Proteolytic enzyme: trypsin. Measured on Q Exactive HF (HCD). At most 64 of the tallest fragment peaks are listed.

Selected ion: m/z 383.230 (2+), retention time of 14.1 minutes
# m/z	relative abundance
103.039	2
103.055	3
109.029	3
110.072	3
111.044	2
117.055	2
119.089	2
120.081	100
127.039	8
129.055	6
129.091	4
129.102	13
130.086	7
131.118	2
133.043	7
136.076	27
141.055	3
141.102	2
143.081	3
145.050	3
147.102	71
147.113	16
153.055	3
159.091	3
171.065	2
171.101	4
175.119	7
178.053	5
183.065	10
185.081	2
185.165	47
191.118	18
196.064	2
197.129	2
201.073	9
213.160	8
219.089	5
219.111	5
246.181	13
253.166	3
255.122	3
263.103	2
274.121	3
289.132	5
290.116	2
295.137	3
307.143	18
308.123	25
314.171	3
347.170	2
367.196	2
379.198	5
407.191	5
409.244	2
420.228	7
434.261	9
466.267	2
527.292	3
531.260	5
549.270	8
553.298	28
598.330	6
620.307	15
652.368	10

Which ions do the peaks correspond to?
147.11 is y1; 246.18 is y2; 409.24 is y3; 466.27 is y4; 553.30 is y5; 652.37 is y6; 213.16 is b2; 129.10 is y1-H2O; 130.09 is y1-NH3; 185.17 is a2; 290.12 is internal SGY-H2O; 308.12 is internal SGY; 407.19 is internal VSGY; 136.08 is immonium Y

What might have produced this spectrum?
LVSGYVK (0.99)